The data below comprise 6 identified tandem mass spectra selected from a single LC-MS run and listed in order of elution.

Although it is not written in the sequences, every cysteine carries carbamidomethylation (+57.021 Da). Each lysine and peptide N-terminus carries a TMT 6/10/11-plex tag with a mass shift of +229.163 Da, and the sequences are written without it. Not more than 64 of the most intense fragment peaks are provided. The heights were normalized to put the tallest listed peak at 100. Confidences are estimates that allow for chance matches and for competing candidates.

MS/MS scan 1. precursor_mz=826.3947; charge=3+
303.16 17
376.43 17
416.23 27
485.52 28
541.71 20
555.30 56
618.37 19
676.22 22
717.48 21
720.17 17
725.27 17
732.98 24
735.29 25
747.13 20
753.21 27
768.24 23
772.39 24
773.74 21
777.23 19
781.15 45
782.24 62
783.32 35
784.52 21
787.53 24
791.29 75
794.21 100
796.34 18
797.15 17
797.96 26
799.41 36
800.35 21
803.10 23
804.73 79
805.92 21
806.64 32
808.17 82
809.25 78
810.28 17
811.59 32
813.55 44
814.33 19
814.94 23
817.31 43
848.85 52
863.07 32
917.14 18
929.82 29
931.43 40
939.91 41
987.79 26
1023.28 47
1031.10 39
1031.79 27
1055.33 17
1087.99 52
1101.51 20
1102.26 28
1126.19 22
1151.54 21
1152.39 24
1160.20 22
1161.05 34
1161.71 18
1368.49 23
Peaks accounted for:
303.16	y2
376.43	y9³⁺
1368.49	y11
848.85	y14²⁺
1031.79	y17²⁺
416.23	b2
781.15	b5
555.30	b8²⁺
863.07	b13²⁺
931.43	b14²⁺
1087.99	b17²⁺
1152.39	b18²⁺
987.79	y16²⁺ or b15²⁺
Proposed peptide: ADSYDRGDLENQMHIAEQR (high)

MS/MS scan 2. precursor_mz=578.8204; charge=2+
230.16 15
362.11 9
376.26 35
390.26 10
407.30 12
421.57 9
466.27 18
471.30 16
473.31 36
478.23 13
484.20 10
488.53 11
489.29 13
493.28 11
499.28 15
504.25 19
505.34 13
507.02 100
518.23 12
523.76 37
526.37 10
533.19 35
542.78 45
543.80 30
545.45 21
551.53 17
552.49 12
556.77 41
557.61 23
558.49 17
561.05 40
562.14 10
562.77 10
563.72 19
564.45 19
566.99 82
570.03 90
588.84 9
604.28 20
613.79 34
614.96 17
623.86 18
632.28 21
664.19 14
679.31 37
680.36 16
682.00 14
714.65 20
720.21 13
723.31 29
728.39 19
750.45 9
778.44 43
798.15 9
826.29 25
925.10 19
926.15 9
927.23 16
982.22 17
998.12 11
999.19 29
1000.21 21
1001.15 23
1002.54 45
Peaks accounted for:
679.31	y6
826.29	y7
778.44	b5
362.11	y3-NH3
478.23	b2 or y4
570.03	p-H2O²⁺
680.36	y6 M+1
Proposed peptide: TFSNVFGR (fairly high)

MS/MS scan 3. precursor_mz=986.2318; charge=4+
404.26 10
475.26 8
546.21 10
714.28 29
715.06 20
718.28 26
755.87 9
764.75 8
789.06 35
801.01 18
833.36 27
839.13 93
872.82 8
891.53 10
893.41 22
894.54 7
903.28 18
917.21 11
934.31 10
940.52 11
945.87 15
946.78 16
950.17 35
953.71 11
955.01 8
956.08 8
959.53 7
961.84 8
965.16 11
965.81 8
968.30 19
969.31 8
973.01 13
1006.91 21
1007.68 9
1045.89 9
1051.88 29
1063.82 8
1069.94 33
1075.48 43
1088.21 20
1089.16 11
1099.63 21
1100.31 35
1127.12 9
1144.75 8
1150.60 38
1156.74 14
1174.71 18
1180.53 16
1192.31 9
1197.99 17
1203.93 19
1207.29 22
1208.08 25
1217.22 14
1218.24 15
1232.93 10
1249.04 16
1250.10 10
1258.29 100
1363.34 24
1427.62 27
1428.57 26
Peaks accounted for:
404.26	y4
475.26	y5
546.21	y6
718.28	y8
789.06	y9
917.21	y10
1088.21	y12
1217.22	y13
714.28	y15²⁺
764.75	y16²⁺
872.82	y18²⁺
965.16	y20²⁺
1144.75	b8
801.01	b12²⁺
893.41	b14²⁺
950.17	b15²⁺
1006.91	b16²⁺
1100.31	b18²⁺
1150.60	b19²⁺
1258.29	b21²⁺
1363.34	b23²⁺
1069.94	y22-H2O²⁺
1249.04	b21-H2O²⁺
1427.62	y15 or b24²⁺
1089.16	y12 M+1
Proposed peptide: EIQQELSSGRNEGQLNGETNTPIEGNQAGDAAASAR (fairly high)

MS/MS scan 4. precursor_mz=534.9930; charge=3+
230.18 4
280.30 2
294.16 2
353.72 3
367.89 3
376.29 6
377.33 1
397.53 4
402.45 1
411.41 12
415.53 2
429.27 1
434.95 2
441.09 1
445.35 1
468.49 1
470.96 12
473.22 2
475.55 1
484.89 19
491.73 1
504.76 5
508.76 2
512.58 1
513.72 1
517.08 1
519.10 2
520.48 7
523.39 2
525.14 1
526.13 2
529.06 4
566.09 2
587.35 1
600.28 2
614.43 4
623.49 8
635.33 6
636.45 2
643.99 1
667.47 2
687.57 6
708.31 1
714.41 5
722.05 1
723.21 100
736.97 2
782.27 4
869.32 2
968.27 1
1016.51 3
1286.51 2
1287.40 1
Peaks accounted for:
376.29	y1
635.33	y3
782.27	y4
869.32	y5
1016.51	y6
294.16	b1²⁺
367.89	b2²⁺
411.41	b3²⁺
484.89	b4²⁺
614.43	b6²⁺
529.06	p-H2O³⁺
377.33	y1 M+1
636.45	y3 M+1
Proposed peptide: KFSFVCK (high)

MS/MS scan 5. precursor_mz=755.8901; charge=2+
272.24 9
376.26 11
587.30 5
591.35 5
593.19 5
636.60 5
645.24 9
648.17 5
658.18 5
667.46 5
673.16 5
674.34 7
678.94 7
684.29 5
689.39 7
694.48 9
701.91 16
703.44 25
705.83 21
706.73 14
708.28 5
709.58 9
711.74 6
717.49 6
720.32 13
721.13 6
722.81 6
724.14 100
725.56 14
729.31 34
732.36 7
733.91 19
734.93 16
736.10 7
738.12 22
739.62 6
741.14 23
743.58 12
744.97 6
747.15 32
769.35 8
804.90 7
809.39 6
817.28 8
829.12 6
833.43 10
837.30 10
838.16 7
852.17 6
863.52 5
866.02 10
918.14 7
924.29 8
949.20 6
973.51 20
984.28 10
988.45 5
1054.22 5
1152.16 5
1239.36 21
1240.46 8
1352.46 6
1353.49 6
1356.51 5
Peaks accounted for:
587.30	y5
674.34	y6
593.19	b3
837.30	b5
924.29	b6
809.39	a5
747.15	p-H2O²⁺
838.16	b5 M+1
Proposed peptide: ESFLMSPESVR (fairly high)

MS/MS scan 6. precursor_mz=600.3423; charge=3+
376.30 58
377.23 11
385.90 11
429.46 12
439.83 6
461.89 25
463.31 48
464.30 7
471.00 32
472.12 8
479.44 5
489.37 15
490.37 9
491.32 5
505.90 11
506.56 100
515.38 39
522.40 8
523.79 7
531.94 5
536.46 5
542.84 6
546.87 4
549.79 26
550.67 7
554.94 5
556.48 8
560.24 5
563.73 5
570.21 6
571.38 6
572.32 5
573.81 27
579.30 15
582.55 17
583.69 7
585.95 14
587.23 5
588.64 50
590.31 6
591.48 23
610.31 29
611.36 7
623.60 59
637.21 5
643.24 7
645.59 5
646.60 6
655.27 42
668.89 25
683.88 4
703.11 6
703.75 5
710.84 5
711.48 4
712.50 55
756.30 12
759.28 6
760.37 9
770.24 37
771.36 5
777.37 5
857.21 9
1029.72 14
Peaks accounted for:
376.30	y1
463.31	y2
610.31	y3
770.24	y4
385.90	y4²⁺
522.40	y7²⁺
579.30	y8²⁺
643.24	b4
756.30	b5
429.46	b6²⁺
1029.72	b8
515.38	b8²⁺
668.89	b10²⁺
712.50	b11²⁺
471.00	b7-H2O²⁺
506.56	b8-H2O²⁺
377.23	y1 M+1
464.30	y2 M+1
611.36	y3 M+1
771.36	y4 M+1
Proposed peptide: TVNVITTACFSK (high)

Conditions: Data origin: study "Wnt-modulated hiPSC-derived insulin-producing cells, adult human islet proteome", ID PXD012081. The analysed material came from Homo sapiens. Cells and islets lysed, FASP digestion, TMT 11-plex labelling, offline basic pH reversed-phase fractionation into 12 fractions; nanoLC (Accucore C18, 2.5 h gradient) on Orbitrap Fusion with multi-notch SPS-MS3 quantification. Sample conditions: run type: fraction series; material: hiPSC-derived pancreatic endocrine cells and adult pancreatic islets (mixed in TMT pool); extract: basic pH reversed-phase peptide fraction. Enzymatic digestion was performed using trypsin. Spectra were recorded on Orbitrap Fusion using CID fragmentation. Low-resolution MS/MS; allow 0.5 m/z on fragment masses.